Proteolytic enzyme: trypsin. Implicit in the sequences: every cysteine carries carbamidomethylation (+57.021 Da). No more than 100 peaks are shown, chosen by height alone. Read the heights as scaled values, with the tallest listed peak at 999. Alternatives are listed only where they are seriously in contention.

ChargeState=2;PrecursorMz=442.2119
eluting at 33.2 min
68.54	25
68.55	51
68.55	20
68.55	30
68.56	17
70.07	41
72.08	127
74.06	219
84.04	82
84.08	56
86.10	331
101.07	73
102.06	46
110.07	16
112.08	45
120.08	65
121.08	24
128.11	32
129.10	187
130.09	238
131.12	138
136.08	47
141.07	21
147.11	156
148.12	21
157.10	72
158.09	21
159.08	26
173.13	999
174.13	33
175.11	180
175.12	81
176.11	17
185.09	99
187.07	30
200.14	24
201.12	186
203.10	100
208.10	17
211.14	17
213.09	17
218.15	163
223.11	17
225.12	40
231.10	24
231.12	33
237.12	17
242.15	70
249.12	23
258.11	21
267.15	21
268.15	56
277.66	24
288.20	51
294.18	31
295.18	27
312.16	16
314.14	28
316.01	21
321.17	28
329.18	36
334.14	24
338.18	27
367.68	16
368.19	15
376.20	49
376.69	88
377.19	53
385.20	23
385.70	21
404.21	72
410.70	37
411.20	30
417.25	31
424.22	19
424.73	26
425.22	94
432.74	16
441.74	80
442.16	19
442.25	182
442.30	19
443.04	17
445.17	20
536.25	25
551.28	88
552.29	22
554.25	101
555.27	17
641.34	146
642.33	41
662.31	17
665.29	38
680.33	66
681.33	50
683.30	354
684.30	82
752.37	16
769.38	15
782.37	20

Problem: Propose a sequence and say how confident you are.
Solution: TVEESYR (99%)

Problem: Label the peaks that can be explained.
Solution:
m/z 175.12: y1
m/z 338.18: y2
m/z 425.22: y3
m/z 554.25: y4
m/z 683.30: y5
m/z 782.37: y6
m/z 201.12: b2
m/z 158.09: y1-NH3
m/z 536.25: y4-H2O
m/z 665.29: y5-H2O
m/z 74.06: a1
m/z 173.13: a2
m/z 72.08: V immonium
m/z 84.04: E-H2O immonium
m/z 102.06: E immonium
m/z 136.08: Y immonium
m/z 174.13: a2 M+1
m/z 684.30: y5 M+1